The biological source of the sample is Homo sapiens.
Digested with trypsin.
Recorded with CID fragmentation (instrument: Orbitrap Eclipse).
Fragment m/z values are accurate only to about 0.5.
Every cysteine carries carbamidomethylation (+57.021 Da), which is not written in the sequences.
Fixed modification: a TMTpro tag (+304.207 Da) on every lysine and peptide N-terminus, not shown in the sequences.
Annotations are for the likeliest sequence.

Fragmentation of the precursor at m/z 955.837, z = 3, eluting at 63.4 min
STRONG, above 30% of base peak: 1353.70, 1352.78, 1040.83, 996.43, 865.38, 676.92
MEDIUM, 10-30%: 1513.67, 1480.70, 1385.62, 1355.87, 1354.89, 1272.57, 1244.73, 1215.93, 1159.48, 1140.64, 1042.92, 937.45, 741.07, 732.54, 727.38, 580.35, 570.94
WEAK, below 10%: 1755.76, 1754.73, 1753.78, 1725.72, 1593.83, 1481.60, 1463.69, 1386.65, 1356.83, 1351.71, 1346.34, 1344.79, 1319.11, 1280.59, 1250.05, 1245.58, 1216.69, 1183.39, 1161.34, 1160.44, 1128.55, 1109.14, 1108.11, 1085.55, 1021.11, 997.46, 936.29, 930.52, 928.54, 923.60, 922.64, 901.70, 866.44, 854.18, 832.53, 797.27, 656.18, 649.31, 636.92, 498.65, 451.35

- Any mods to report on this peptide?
  Nope.

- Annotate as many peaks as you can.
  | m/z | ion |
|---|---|
| 1140.64 | y(7) |
| 570.94 | y(7) 2+ |
| 1352.78 | y(9) +PD |
| 676.92 | y(9) 2+ |
| 1480.70 | y(10) +Q |
| 741.07 | y(10) 2+ |
| 1593.83 | y(11) +I |
| 854.18 | y(12) 2+ +L |
| 649.31 | b(4) |
| 865.38 | b(6) +SE |
| 996.43 | b(7) +M |
| 1159.48 | b(8) +Y |
| 580.35 | b(8) 2+ |
| 1272.57 | b(9) +L |
| 1385.62 | b(10) +I |
| 1513.67 | b(11) +Q |
| 1725.72 | b(13) +PD |
| 1346.34 | b(19) 2+ |
| 866.44 | b(6) iso1 |
| 997.46 | b(7) iso1 |
| 1160.44 | b(8) iso1 |
| 1353.70 | y(9) iso1 |
| 1386.65 | b(10) iso1 |
| 1481.60 | y(10) iso1 |

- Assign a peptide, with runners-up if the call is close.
  GGETSEMYLIQPDSSVKPYR - secure, 99%

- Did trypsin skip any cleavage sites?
  It has none.